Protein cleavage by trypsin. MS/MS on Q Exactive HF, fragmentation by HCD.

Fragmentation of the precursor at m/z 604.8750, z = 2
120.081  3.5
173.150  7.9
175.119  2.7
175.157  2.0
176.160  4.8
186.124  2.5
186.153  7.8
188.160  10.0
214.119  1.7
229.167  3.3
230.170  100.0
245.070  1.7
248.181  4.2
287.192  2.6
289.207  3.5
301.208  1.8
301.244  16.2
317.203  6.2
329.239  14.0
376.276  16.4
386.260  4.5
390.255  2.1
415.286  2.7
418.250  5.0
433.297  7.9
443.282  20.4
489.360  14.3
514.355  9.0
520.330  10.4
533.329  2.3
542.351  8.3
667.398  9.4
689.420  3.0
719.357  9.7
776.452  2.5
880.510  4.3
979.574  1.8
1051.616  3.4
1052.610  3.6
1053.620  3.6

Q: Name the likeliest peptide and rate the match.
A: [+229.1629]-VNVFSGK[+229.1629] [near certain]

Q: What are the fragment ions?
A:
376.28: y1
433.30: y2
520.33: y3
667.40: y4
880.51: y6
329.24: b1
443.28: b2
542.35: b3
689.42: b4
776.45: b5
301.24: a1
415.29: a2
514.36: a3
120.08: Imm-F
230.17: intact tag